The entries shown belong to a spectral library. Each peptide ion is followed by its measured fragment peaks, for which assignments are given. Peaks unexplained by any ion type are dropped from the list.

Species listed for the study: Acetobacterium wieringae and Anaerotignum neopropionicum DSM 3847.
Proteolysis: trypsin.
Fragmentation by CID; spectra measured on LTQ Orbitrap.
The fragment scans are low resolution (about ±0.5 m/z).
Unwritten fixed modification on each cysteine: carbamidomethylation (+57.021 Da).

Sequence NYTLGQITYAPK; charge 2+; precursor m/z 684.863
  244.15 ... 16.3 (y2)
  250.21 ... 18.2 (a2)
  261.14 ... 10.1 (b2-17)
  278.02 ... 28.9 (b2)
  315.27 ... 27.4 (y3)
  361.12 ... 32.1 (b3-18)
  474.11 ... 30.7 (b4-18)
  478.16 ... 17.6 (y4)
  492.17 ... 7.6 (b4)
  549.21 ... 6.1 (b5)
  579.32 ... 20.2 (y5)
  627.83 ... 5.2 (y11^2)
  660.28 ... 4.2 (b6-17)
  676.04 ... 82.4 (prec-18^2)
  772.49 ... 4.5 (b7-18)
  773.31 ... 4.8 (b7-17)
  790.30 ... 11.2 (b7)
  820.28 ... 16.2 (y7)
  877.50 ... 80.9 (y8)
  891.44 ... 16.3 (b8)
  990.50 ... 65.6 (y9)
  1036.44 ... 23.9 (b9-18)
  1054.45 ... 25.8 (b9)
  1091.55 ... 100.0 (y10)
  1107.57 ... 16.6 (b10-18)
Reliability: secure, 99%

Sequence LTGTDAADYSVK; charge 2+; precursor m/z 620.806
  187.10 ... 3.4 (a2)
  215.16 ... 9.3 (b2)
  373.25 ... 2.7 (b4)
  470.20 ... 6.5 (b5-18)
  488.28 ... 5.9 (b5)
  496.23 ... 15.8 (y4)
  504.73 ... 11.3 (y10-18^2)
  513.97 ... 2.5 (y10^2)
  541.32 ... 5.4 (b6-18)
  555.37 ... 10.9 (y11-18^2)
  564.32 ... 12.7 (y11^2)
  611.25 ... 40.8 (y5)
  611.87 ... 100.0 (prec-18^2)
  682.32 ... 21.8 (y6)
  727.39 ... 4.8 (b8-18)
  745.17 ... 8.0 (b8)
  753.39 ... 24.3 (y7)
  754.21 ... 1.2 (y7 13C)
  868.44 ... 26.8 (y8)
  908.30 ... 3.4 (b9)
  969.58 ... 6.6 (y9)
  1026.43 ... 92.2 (y10)
  1027.59 ... 3.9 (y10 13C)
  1076.56 ... 2.1 (b11-18)
  1094.49 ... 2.1 (b11)
  1127.67 ... 5.5 (y11)
Reliability: secure, 99%

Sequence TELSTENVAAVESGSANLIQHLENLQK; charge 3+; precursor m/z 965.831
  826.50 ... 8.3 (y15^2)
  874.50 ... 4.8 (b8)
  881.40 ... 2.8 (y7)
  889.38 ... 26.4 (y25^3)
  891.03 ... 21.4 (y16^2)
  940.72 ... 14.3 (y17^2)
  1011.51 ... 45.7 (y19^2)
  1061.19 ... 16.8 (y20^2)
  1118.07 ... 28.9 (y21^2)
  1182.78 ... 38.8 (y22^2)
  1233.38 ... 50.0 (y23^2)
  1276.88 ... 100.0 (y24^2)
  1324.34 ... 9.7 (y25-18^2)
  1333.28 ... 73.8 (y25^2)
Reliability: secure, 99%

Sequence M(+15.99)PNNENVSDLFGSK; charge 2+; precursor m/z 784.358
  291.27 ... 8.1 (y3)
  341.11 ... 11.8 (b3-18)
  438.35 ... 11.3 (y4)
  473.17 ... 4.0 (b4)
  551.32 ... 16.9 (y5)
  584.20 ... 3.7 (b5-18)
  602.26 ... 6.4 (b5)
  662.36 ... 6.6 (y12^2)
  666.49 ... 12.4 (y6)
  699.37 ... 4.7 (b6-17)
  710.99 ... 9.5 (y13^2)
  716.46 ... 4.5 (b6)
  775.55 ... 100.0 (prec-18^2)
  798.17 ... 4.7 (b7-17)
  852.37 ... 13.8 (y8)
  966.45 ... 27.2 (y9)
  999.29 ... 4.7 (b9-18)
  1017.26 ... 9.9 (b9)
  1095.61 ... 14.9 (y10)
  1209.56 ... 47.7 (y11)
  1210.66 ... 5.3 (y11 13C)
  1260.46 ... 5.1 (b11-17)
  1323.56 ... 11.7 (y12)
Reliability: secure, 99%

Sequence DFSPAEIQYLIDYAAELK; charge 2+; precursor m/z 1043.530
  460.34 ... 5.4 (y4)
  531.20 ... 7.8 (y5)
  629.28 ... 5.2 (b6-18)
  647.30 ... 8.2 (b6)
  694.42 ... 13.8 (y6)
  695.56 ... 5.3 (y6 13C)
  742.40 ... 3.1 (b7-18)
  760.12 ... 9.4 (b7)
  809.47 ... 32.2 (y7)
  810.60 ... 3.8 (y7 13C)
  860.30 ... 3.4 (a8)
  869.16 ... 100.0 (y15^2)
  888.27 ... 5.4 (b8)
  912.58 ... 39.4 (y16^2)
  922.47 ... 25.1 (y8)
  923.58 ... 3.8 (y8 13C)
  985.91 ... 3.8 (y17^2)
  1146.46 ... 5.1 (b10-18)
  1164.50 ... 13.4 (b10)
  1198.62 ... 11.1 (y10)
  1199.50 ... 8.8 (y10 13C)
  1277.41 ... 27.1 (b11)
  1278.50 ... 9.0 (b11 13C)
  1326.62 ... 25.3 (y11)
  1327.79 ... 11.1 (y11 13C)
  1392.40 ... 7.4 (b12)
  1439.71 ... 19.3 (y12)
  1440.76 ... 17.0 (y12 13C)
  1538.74 ... 2.8 (b13-17)
  1555.52 ... 4.9 (b13)
  1608.77 ... 5.2 (b14-18)
  1697.58 ... 8.8 (b15)
  1698.76 ... 2.8 (b15 13C)
  1826.69 ... 4.8 (b16)
  1827.51 ... 2.7 (b16 13C)
  1939.81 ... 7.3 (b17)
Reliability: probable, 90%